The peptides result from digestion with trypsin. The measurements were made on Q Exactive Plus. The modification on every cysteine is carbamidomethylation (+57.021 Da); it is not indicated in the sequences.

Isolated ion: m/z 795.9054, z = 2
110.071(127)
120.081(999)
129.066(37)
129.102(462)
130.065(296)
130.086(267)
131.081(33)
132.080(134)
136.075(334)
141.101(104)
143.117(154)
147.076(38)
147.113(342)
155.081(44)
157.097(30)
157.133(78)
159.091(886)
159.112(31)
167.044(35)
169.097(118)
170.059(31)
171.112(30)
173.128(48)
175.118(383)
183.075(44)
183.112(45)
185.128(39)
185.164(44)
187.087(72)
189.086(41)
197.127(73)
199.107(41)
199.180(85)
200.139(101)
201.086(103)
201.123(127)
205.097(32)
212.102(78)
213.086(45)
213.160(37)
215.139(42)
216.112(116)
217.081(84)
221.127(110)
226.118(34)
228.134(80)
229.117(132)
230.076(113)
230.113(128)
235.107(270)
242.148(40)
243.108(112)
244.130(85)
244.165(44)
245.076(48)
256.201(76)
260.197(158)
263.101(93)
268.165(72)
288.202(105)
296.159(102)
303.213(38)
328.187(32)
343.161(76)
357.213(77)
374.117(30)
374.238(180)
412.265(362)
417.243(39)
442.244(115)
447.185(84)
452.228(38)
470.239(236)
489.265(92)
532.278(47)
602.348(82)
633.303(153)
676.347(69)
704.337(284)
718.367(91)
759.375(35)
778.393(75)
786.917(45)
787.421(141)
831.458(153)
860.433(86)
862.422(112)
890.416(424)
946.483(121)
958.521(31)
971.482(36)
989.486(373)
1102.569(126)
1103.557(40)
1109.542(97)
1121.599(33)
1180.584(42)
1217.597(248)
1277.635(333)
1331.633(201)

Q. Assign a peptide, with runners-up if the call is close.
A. [Acetyl]-ASLPAYDLSVDEIR - 0.99

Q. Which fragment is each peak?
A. y1 (175.12); y2 (288.20); y3 (417.24); y4 (532.28); y6 (718.37); y7 (831.46); y8 (946.48); y9 (1109.54); y10 (1180.58); y11 (1277.64); b2 (201.09); b2-H2O (183.08); b3-H2O (296.16); Y immonium (136.08)